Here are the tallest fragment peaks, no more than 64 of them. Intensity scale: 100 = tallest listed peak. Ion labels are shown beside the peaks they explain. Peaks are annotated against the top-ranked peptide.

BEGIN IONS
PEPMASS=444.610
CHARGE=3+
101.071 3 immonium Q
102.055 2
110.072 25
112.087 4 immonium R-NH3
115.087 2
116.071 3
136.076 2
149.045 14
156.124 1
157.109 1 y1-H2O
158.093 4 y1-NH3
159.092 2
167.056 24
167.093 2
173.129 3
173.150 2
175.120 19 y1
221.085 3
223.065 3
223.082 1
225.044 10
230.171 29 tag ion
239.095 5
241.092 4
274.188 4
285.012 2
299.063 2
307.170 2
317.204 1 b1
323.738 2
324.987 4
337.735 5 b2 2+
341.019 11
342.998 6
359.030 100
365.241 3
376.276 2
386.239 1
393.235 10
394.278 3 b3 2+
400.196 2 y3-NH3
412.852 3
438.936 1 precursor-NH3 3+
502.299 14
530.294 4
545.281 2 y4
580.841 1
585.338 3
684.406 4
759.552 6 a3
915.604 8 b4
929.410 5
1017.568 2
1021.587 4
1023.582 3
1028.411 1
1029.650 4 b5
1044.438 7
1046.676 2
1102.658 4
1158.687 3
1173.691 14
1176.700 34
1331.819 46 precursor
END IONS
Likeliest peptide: (+229.16)-SK(+229.16)LQNQR
Confidence: probable
Formula: C51[13C]8H104N16[15N]2O16; Monoisotopic mass: 1330.8087 Da; Share of listed intensity explained: 27%; Bond coverage: 6 of 6; Protein match: Rhophilin-2 (RHPN2, Q8IUC4); Measured neutral mass: 1330.808 Da

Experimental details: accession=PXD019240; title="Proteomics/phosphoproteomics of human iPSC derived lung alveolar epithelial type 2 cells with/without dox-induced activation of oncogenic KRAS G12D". Sample source (organism): Homo sapiens. Experimental condition: strain: iPSC line with NKX2-1 GFP and SFTPC tdTomato reporters; material: iPSC-derived alveolar epithelial type 2 cells; genotype: doxycycline-inducible KRAS G12D in AAVS1; extract: whole proteome; tmt mix: doxycycline vs vehicle. Digestion enzyme: trypsin. The instrument in this experiment was Q Exactive HF-X. The peak lists were processed by MaxQuant, which moves fragments of known charge to their 1+ m/z.